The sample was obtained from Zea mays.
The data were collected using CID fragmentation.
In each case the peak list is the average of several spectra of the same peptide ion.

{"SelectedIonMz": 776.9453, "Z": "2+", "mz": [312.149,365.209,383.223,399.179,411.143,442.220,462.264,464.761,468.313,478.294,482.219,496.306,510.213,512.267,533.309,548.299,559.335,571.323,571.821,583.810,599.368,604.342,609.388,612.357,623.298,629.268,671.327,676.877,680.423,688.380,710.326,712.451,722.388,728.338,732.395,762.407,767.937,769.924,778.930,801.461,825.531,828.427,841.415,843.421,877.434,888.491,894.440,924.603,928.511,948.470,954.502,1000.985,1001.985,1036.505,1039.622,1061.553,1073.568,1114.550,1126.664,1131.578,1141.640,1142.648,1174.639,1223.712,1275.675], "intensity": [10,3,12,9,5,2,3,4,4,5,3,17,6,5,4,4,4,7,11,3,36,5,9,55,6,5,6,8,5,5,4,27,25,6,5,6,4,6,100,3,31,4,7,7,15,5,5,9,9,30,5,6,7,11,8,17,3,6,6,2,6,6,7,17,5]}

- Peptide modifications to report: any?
  No.

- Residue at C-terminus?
  K = lysine.

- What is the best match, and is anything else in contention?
  LSEPSDVILPELLK
Match probability: 0.99
Close rivals: n/a

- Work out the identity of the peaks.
  312.149 (b3-18); 399.179 (int(PSDV)); 512.267 (int(PSDVI)); 599.368 (y5); 612.357 (y11(2+)); 629.268 (b6); 676.877 (y12(2+)); 710.326 (b7-18); 712.451 (y6); 728.338 (b7); 767.937 (precursor-18(2+)); 825.531 (y7); 841.415 (b8); 924.603 (y8); 954.502 (b9); 1039.622 (y9); 1126.664 (y10); 1223.712 (y11); 1275.675 (b12-18)

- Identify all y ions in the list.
  y5, y6, y7, y8, y9, y10, y11 and y12.

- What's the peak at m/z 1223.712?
  Peak at m/z 1223.712, assigned y11: the last 11 residues (PSDVILPELLK), charge 1+.